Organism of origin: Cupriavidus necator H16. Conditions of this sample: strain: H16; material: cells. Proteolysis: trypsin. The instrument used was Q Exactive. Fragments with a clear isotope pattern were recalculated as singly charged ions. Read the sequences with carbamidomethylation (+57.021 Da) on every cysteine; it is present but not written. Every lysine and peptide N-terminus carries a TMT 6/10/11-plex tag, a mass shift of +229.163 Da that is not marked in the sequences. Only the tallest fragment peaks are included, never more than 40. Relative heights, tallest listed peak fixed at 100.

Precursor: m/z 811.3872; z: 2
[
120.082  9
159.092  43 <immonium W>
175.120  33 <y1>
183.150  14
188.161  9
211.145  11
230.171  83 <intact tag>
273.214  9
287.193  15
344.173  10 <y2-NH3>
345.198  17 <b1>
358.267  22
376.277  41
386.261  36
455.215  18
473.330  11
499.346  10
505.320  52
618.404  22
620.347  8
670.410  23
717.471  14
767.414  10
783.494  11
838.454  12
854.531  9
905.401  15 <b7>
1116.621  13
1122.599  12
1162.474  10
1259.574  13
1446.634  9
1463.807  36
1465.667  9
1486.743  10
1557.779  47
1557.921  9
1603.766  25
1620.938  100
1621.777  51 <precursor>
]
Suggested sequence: DGNGM[Oxidation]NAWVAWR (55%)
Precursor neutral mass: 1620.760 Da